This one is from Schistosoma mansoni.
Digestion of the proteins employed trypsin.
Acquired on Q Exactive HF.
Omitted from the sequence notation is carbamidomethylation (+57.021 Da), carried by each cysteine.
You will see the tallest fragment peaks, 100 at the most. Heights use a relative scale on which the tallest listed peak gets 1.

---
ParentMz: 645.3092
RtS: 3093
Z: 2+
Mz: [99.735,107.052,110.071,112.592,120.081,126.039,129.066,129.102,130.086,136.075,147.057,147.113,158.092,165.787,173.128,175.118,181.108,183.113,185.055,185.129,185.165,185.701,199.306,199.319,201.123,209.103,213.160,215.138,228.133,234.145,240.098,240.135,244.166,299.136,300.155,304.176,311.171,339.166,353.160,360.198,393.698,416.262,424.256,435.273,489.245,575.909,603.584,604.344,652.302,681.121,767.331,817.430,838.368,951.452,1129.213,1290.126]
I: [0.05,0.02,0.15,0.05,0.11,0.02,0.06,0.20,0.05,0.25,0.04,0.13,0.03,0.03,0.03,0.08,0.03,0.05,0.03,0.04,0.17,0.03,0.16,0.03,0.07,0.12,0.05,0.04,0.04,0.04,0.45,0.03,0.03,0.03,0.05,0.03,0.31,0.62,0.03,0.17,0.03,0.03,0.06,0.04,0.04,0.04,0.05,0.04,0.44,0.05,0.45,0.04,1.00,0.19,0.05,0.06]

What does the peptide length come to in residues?
Peptide length = 11 residues.

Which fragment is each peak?
175.118 is y1 +R, 360.198 is y3 +QG, 489.245 is y4 +E, 652.302 is y5 +Y, 767.331 is y6 +D, 838.368 is y7 +A, 951.452 is y8 +I, 240.098 is b2 +(pyro)-QQ, 339.166 is b3 +V, 158.092 is y1-NH3, 311.171 is a3, 185.129 is int. IA, 185.165 is int. VI-CO, 213.160 is int. VI, 228.133 is int. QV, 300.155 is int. IAD, 136.075 is imm. Y

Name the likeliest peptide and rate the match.
(pyro)-QQVIADYEQGR
Match probability: 0.99

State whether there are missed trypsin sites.
Missed cleavages: none.

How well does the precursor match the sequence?
-0.7 ppm, based on a calculated m/z of 645.3097.

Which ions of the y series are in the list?
y1, y3, y4, y5, y6, y7 and y8.

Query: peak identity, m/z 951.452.
The peak at m/z 951.452 belongs to y8, i.e. the last 8 residues (IADYEQGR), charge 1+.